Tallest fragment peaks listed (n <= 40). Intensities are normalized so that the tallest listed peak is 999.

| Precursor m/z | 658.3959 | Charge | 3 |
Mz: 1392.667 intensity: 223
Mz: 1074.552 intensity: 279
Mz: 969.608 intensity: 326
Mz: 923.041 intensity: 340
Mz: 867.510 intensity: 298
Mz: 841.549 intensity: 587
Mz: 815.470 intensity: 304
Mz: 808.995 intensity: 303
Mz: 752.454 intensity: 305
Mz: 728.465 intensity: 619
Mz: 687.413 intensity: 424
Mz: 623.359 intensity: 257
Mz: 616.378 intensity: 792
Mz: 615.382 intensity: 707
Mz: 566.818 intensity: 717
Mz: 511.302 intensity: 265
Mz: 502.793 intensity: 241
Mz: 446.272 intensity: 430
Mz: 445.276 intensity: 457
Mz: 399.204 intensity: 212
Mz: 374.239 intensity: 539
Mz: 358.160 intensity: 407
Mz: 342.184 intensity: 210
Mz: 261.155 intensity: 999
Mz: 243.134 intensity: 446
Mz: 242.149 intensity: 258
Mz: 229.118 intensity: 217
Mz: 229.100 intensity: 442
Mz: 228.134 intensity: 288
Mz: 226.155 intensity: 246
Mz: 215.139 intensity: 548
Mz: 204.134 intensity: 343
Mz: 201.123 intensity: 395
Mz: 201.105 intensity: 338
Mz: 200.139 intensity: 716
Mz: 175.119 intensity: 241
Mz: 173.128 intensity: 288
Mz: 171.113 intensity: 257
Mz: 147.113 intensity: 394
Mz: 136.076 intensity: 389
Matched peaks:
m/z 147.113: y1
m/z 204.134: y2
m/z 261.155: y3
m/z 374.239: y4
m/z 445.276: y5
m/z 615.382: y7
m/z 728.465: y8
m/z 841.549: y9
m/z 969.608: y10
m/z 752.454: y16 2+
m/z 808.995: y17 2+
m/z 923.041: y19 2+
m/z 226.155: b2
m/z 867.510: b9
m/z 502.793: b10 2+
m/z 566.818: b11 2+
m/z 623.359: b12 2+
m/z 171.113: internal LG
m/z 201.105: internal PM-CO
m/z 228.134: internal GIG
m/z 229.100: internal PM
m/z 242.149: internal QL
m/z 342.184: internal PML
m/z 399.204: internal PMLG
Ranked matches: {"KPMLGIGLGHQLLGLALGGK": "very high"}
PTMs: none
Explained intensity: 60%
Bond coverage: 14 of 19
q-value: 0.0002
Source protein: Carbamoyl phosphate synthase small chain (carA, A3DGK9)
Protein's organism: Acetivibrio thermocellus
Measured neutral mass: 1972.166 Da

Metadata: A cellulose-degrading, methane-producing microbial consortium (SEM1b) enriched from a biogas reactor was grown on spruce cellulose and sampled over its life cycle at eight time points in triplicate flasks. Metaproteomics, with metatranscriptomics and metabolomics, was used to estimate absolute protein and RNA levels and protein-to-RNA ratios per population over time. Conditions of this sample: organism: SEM1b microbial consortium (Ruminiclostridium thermocellum, Coprothermobacter proteolyticus, Methanothermobacter thermautotrophicus and others); material: cells from culture; medium: spruce cellulose medium; time: 18 h. Proteins were digested with trypsin. How were the spectra acquired? On Q Exactive, using HCD.